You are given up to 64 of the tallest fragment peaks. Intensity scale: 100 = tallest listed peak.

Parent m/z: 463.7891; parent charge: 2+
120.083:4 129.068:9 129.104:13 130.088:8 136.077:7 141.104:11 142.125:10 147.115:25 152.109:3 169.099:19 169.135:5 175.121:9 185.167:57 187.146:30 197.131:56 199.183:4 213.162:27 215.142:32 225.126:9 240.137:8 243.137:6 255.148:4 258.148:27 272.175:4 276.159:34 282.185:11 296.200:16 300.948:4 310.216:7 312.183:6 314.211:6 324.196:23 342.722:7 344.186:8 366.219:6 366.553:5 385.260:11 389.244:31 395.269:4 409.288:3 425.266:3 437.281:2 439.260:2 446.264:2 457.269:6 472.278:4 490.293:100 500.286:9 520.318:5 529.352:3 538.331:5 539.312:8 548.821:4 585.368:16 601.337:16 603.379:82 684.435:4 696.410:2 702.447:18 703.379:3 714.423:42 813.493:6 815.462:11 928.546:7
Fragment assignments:
mz,ion
175.121,y1 +R
272.175,y2 +P
385.260,y3 +L
500.286,y4 +D
601.337,y5 +T
714.423,y6 +L
813.493,y7 +V
213.162,b2 +IV
255.148,y2-NH3
696.410,y6-H2O
409.288,b4-H2O
185.167,a2
296.200,internal VLT-H2O
314.211,internal VLT
Likeliest peptide: IVLTDLPR
Posterior probability: 0.90
Modified residues: none
Molecular formula: C42H75N11O12
Intensity explained: 23%
Precursor neutral mass: 925.564 Da
Order taken from the database: none

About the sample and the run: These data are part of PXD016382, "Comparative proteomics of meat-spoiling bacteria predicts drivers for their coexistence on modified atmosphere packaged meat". Conditions of this sample: material: bacterial cells; medium: meat simulation medium; time: exponential growth phase. Digestion was done with trypsin. Peptides were fragmented with HCD and the spectra were recorded on Q Exactive HF-X.